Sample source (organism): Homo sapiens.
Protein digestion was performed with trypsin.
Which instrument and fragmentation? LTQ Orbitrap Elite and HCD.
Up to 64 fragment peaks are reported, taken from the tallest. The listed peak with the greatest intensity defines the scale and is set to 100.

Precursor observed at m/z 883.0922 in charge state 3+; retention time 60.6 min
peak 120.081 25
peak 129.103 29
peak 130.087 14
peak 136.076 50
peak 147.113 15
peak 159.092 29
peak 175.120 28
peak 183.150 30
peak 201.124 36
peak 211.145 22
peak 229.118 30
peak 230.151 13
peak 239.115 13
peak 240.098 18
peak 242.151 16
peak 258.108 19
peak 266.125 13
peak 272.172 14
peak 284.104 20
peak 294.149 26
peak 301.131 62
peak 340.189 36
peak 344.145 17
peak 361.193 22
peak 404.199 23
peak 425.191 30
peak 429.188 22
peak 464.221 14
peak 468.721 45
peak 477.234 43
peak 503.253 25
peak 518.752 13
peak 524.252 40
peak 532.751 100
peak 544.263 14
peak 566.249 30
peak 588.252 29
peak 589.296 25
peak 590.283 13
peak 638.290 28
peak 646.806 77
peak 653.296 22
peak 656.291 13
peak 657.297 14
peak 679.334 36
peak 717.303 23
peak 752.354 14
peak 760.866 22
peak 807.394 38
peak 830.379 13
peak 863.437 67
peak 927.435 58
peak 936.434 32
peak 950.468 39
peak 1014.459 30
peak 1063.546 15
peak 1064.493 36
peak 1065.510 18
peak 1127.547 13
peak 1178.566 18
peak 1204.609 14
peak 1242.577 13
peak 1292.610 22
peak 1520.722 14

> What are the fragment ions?
* 147.113 = y1
* 294.149 = y2
* 425.191 = y3
* 588.252 = y4
* 717.303 = y5
* 830.379 = y6
* 927.435 = y7
* 464.221 = y7^2
* 1014.459 = y8
* 1127.547 = y9
* 1242.577 = y10
* 301.131 = b2
* 429.188 = b3
* 566.249 = b4
* 679.334 = b5
* 807.394 = b6
* 404.199 = b6^2
* 936.434 = b7
* 468.721 = b7^2
* 1064.493 = b8
* 532.751 = b8^2
* 589.296 = b9^2
* 1292.610 = b10
* 646.806 = b10^2
* 1520.722 = b12
* 760.866 = b12^2
* 129.103 = y1-18
* 130.087 = y1-17
* 230.151 = y2-64
* 361.193 = y3-64
* 524.252 = y4-64
* 653.296 = y5-64
* 863.437 = y7-64
* 950.468 = y8-64
* 1063.546 = y9-64
* 638.290 = b10-17^2
* 752.354 = b12-17^2
* 183.150 = int PL-28
* 201.124 = int LS
* 211.145 = int PL
* 229.118 = int LD
* 240.098 = int QE-18
* 242.151 = int LQ
* 258.108 = int QE
* 266.125 = int HQ
* 340.189 = int PLE
* 344.145 = int DLD
* 503.253 = int PLEY
* 136.076 = Imm-Y

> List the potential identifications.
YHQHLQEQLDLDLSPLEYMM[Oxidation]K
Assignment confidence: 90%
Runners-up: YHQHLQEQLDLDLSPLEYM[Oxidation]MK (prob. 5%)
The site of the modification is ambiguous.

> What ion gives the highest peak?
The peak at m/z 532.751 comes from b8^2, that is, the first 8 residues (YHQHLQEQ), charge 2+.

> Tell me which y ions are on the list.
y1, y2, y3, y4, y5, y6, y7, y8, y9 and y10.

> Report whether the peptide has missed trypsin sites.
None.

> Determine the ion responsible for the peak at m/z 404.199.
m/z 404.199, ion b6^2, the first 6 residues (YHQHLQ), charge 2+.